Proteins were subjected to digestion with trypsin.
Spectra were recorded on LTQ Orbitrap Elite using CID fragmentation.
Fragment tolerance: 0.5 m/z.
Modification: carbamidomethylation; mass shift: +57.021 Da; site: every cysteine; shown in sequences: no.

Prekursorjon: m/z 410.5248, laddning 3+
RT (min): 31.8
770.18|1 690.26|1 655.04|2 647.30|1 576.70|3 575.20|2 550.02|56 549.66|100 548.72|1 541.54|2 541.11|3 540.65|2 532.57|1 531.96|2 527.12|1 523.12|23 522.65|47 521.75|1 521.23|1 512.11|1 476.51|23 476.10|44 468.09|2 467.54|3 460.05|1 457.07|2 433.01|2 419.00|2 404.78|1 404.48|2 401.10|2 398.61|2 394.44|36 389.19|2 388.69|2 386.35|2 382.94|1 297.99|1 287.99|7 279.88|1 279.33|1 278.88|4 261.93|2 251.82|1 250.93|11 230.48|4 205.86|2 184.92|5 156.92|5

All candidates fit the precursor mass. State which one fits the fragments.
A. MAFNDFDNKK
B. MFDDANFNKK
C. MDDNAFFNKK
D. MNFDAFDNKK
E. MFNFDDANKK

Option E: MFNFDDANKK.

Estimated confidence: near certain, 99%
Marked peaks:
230.48,y4^2
250.93,a2
278.88,b2
287.99,y5^2
476.10,y8^2
523.12,b4-17
549.66,y9^2
575.20,y5